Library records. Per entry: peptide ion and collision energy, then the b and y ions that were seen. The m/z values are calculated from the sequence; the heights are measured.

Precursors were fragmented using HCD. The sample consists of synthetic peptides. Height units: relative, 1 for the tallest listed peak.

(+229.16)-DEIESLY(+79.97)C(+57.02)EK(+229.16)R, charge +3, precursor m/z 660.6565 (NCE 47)
* MZ 175.119 INT 0.65 = y(1)
* MZ 266.692 INT 0.27 = y(2)^2
* MZ 331.213 INT 0.05 = y(3)^2
* MZ 345.197 INT 0.65 = b(1)
* MZ 474.240 INT 1.00 = b(2)
* MZ 532.377 INT 0.08 = y(2)
* MZ 587.324 INT 0.42 = b(3)
* MZ 632.802 INT 0.05 = y(7)^2
* MZ 716.366 INT 0.50 = b(4)
* MZ 803.398 INT 0.36 = b(5)
* MZ 916.482 INT 0.08 = b(6)

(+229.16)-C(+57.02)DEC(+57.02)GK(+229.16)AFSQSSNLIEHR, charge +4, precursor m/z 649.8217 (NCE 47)
* MZ 175.119 INT 0.98 = y(1)
* MZ 312.178 INT 0.94 = y(2)
* MZ 390.201 INT 0.24 = b(1)
* MZ 441.220 INT 0.38 = y(3)
* MZ 505.228 INT 0.78 = b(2)
* MZ 554.305 INT 0.41 = y(4)
* MZ 604.794 INT 1.00 = b(6)^2
* MZ 634.270 INT 0.36 = b(3)
* MZ 640.312 INT 0.56 = b(7)^2
* MZ 667.389 INT 0.15 = y(5)
* MZ 713.847 INT 0.18 = b(8)^2
* MZ 757.363 INT 0.10 = b(9)^2
* MZ 781.432 INT 0.10 = y(6)
* MZ 794.301 INT 0.04 = b(4)
* MZ 821.392 INT 0.03 = b(10)^2
* MZ 851.323 INT 0.05 = b(5)
* MZ 955.496 INT 0.08 = y(8)

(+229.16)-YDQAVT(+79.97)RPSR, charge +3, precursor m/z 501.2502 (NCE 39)
* MZ 175.119 INT 0.36 = y(1)
* MZ 180.106 INT 0.03 = y(3)^2
* MZ 258.156 INT 0.17 = y(4)^2
* MZ 262.151 INT 0.03 = y(2)
* MZ 359.204 INT 0.69 = y(3)
* MZ 393.234 INT 0.17 = b(1)
* MZ 508.260 INT 1.00 = b(2)
* MZ 636.319 INT 0.47 = b(3)
* MZ 707.356 INT 0.35 = b(4)
* MZ 806.425 INT 0.04 = b(5)

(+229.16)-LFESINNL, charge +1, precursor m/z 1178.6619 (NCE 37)
* MZ 246.145 INT 0.01 = y(2)
* MZ 343.254 INT 1.00 = b(1)
* MZ 490.323 INT 0.55 = b(2)
* MZ 619.365 INT 0.97 = b(3)
* MZ 706.397 INT 0.84 = b(4)
* MZ 819.481 INT 0.12 = b(5)
* MZ 933.524 INT 0.12 = b(6)
* MZ 1047.567 INT 0.04 = b(7)

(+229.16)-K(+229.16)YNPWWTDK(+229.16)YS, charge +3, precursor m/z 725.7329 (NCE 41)
* MZ 294.218 INT 0.19 = b(1)^2
* MZ 375.749 INT 0.18 = b(2)^2
* MZ 432.771 INT 1.00 = b(3)^2
* MZ 481.297 INT 0.24 = b(4)^2
* MZ 574.337 INT 0.13 = b(5)^2
* MZ 587.428 INT 0.18 = b(1)
* MZ 626.371 INT 0.25 = y(3)
* MZ 667.377 INT 0.01 = b(6)^2
* MZ 741.398 INT 0.07 = y(4)
* MZ 750.491 INT 0.05 = b(2)
* MZ 775.414 INT 0.01 = b(8)^2
* MZ 842.446 INT 0.14 = y(5)
* MZ 864.534 INT 0.18 = b(3)
* MZ 961.587 INT 0.03 = b(4)
* MZ 1028.525 INT 0.10 = y(6)
* MZ 1147.666 INT 0.02 = b(5)
* MZ 1214.604 INT 0.02 = y(7)
* MZ 1311.657 INT 0.02 = y(8)

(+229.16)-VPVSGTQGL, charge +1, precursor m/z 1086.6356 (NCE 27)
* MZ 317.182 INT 0.02 = y(3)
* MZ 329.239 INT 0.58 = b(1)
* MZ 418.230 INT 0.01 = y(4)
* MZ 426.291 INT 0.03 = b(2)
* MZ 475.251 INT 0.01 = y(5)
* MZ 525.360 INT 0.22 = b(3)
* MZ 562.283 INT 0.07 = y(6)
* MZ 612.392 INT 0.14 = b(4)
* MZ 669.413 INT 0.07 = b(5)
* MZ 758.404 INT 1.00 = y(8)
* MZ 770.461 INT 0.12 = b(6)
* MZ 898.520 INT 0.17 = b(7)
* MZ 955.541 INT 0.07 = b(8)

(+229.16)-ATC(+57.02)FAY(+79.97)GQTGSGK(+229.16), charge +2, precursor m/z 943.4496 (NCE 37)
* MZ 301.207 INT 1.00 = b(1)
* MZ 376.276 INT 0.55 = y(1)
* MZ 402.255 INT 0.63 = b(2)
* MZ 433.297 INT 0.54 = y(2)
* MZ 520.329 INT 0.33 = y(3)
* MZ 562.286 INT 0.73 = b(3)
* MZ 577.351 INT 0.75 = y(4)
* MZ 678.398 INT 0.67 = y(5)
* MZ 709.354 INT 0.72 = b(4)
* MZ 780.391 INT 0.78 = b(5)
* MZ 806.457 INT 0.14 = y(6)
* MZ 863.478 INT 0.84 = y(7)
* MZ 1023.421 INT 0.31 = b(6)
* MZ 1080.442 INT 0.13 = b(7)
* MZ 1106.508 INT 0.21 = y(8)
* MZ 1177.545 INT 0.20 = y(9)
* MZ 1208.501 INT 0.15 = b(8)
* MZ 1324.614 INT 0.14 = y(10)
* MZ 1585.692 INT 0.10 = y(12)

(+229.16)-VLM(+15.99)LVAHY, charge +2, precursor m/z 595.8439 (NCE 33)
* MZ 182.081 INT 0.02 = y(1)
* MZ 319.140 INT 1.00 = y(2)
* MZ 329.239 INT 0.10 = b(1)
* MZ 390.177 INT 0.33 = y(3)
* MZ 442.323 INT 0.10 = b(2)
* MZ 489.246 INT 0.05 = y(4)
* MZ 505.307 INT 0.39 = b(7)^2
* MZ 589.358 INT 0.22 = b(3)
* MZ 702.442 INT 0.43 = b(4)
* MZ 801.511 INT 0.56 = b(5)
* MZ 862.449 INT 0.02 = y(7)
* MZ 872.548 INT 0.93 = b(6)

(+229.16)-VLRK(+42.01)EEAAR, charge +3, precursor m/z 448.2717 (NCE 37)
* MZ 175.119 INT 1.00 = y(1)
* MZ 246.156 INT 0.14 = y(2)
* MZ 299.716 INT 0.15 = b(3)^2
* MZ 317.193 INT 0.45 = y(3)
* MZ 329.239 INT 0.30 = b(1)
* MZ 373.196 INT 0.06 = y(6)^2
* MZ 384.768 INT 0.06 = b(4)^2
* MZ 442.323 INT 0.18 = b(2)
* MZ 446.236 INT 0.48 = y(4)
* MZ 507.788 INT 0.18 = y(8)^2
* MZ 513.811 INT 0.81 = b(6)^2
* MZ 549.329 INT 0.48 = b(7)^2
* MZ 575.278 INT 0.40 = y(5)
* MZ 584.848 INT 0.31 = b(8)^2
* MZ 598.424 INT 0.49 = b(3)
* MZ 745.384 INT 0.21 = y(6)

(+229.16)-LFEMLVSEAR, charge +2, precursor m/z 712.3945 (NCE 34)
* MZ 175.119 INT 0.39 = y(1)
* MZ 246.156 INT 1.00 = y(2)
* MZ 343.254 INT 0.53 = b(1)
* MZ 462.231 INT 0.12 = y(4)
* MZ 490.323 INT 0.17 = b(2)
* MZ 561.299 INT 0.08 = y(5)
* MZ 619.365 INT 0.28 = b(3)
* MZ 674.383 INT 0.12 = y(6)
* MZ 750.406 INT 0.37 = b(4)
* MZ 805.424 INT 0.31 = y(7)
* MZ 863.490 INT 0.46 = b(5)
* MZ 934.466 INT 0.20 = y(8)
* MZ 962.558 INT 0.32 = b(6)
* MZ 1049.590 INT 0.19 = b(7)
* MZ 1081.535 INT 0.60 = y(9)
* MZ 1178.633 INT 0.31 = b(8)
* MZ 1249.670 INT 0.12 = b(9)

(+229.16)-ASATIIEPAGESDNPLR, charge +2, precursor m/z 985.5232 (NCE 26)
* MZ 175.119 INT 0.14 = y(1)
* MZ 301.207 INT 0.29 = b(1)
* MZ 385.256 INT 0.14 = y(3)
* MZ 388.239 INT 0.19 = b(2)
* MZ 459.276 INT 0.28 = b(3)
* MZ 499.299 INT 0.98 = y(4)
* MZ 560.324 INT 0.41 = b(4)
* MZ 614.326 INT 0.02 = y(5)
* MZ 673.408 INT 0.59 = b(5)
* MZ 701.358 INT 0.19 = y(6)
* MZ 786.492 INT 0.50 = b(6)
* MZ 887.422 INT 0.05 = y(8)
* MZ 915.535 INT 1.00 = b(7)
* MZ 958.459 INT 0.03 = y(9)
* MZ 1055.512 INT 0.85 = y(10)
* MZ 1083.625 INT 0.06 = b(9)
* MZ 1140.646 INT 0.02 = b(10)
* MZ 1184.554 INT 0.29 = y(11)
* MZ 1269.689 INT 0.07 = b(11)
* MZ 1297.638 INT 0.32 = y(12)
* MZ 1356.721 INT 0.01 = b(12)
* MZ 1410.722 INT 0.12 = y(13)
* MZ 1471.748 INT 0.26 = b(13)
* MZ 1511.770 INT 0.12 = y(14)
* MZ 1582.807 INT 0.06 = y(15)
* MZ 1585.791 INT 0.05 = b(14)
* MZ 1669.839 INT 0.10 = y(16)

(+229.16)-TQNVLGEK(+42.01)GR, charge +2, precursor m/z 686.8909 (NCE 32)
* MZ 175.119 INT 0.67 = y(1)
* MZ 232.140 INT 0.18 = y(2)
* MZ 331.218 INT 0.74 = b(1)
* MZ 402.246 INT 1.00 = y(3)
* MZ 459.276 INT 0.38 = b(2)
* MZ 531.289 INT 0.08 = y(4)
* MZ 573.319 INT 0.49 = b(3)
* MZ 588.310 INT 0.44 = y(5)
* MZ 672.388 INT 0.74 = b(4)
* MZ 701.394 INT 0.39 = y(6)
* MZ 785.472 INT 0.45 = b(5)
* MZ 800.462 INT 0.14 = y(7)
* MZ 842.493 INT 0.16 = b(6)
* MZ 914.505 INT 0.16 = y(8)
* MZ 971.536 INT 0.29 = b(7)
* MZ 1042.564 INT 0.12 = y(9)
* MZ 1141.641 INT 0.05 = b(8)
* MZ 1198.663 INT 0.11 = b(9)

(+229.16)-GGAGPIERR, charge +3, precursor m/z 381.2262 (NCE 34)
* MZ 166.114 INT 0.37 = y(2)^2
* MZ 175.119 INT 0.45 = y(1)
* MZ 230.635 INT 0.03 = y(3)^2
* MZ 287.192 INT 0.02 = b(1)
* MZ 331.220 INT 0.07 = y(2)
* MZ 335.703 INT 0.10 = y(5)^2
* MZ 344.213 INT 0.15 = b(2)
* MZ 364.214 INT 0.09 = y(6)^2
* MZ 399.733 INT 0.02 = y(7)^2
* MZ 415.250 INT 0.23 = b(3)
* MZ 428.243 INT 0.04 = y(8)^2
* MZ 460.263 INT 0.09 = y(3)
* MZ 472.272 INT 1.00 = b(4)
* MZ 484.280 INT 0.13 = b(8)^2
* MZ 573.347 INT 0.02 = y(4)
* MZ 682.409 INT 0.05 = b(6)
* MZ 811.451 INT 0.07 = b(7)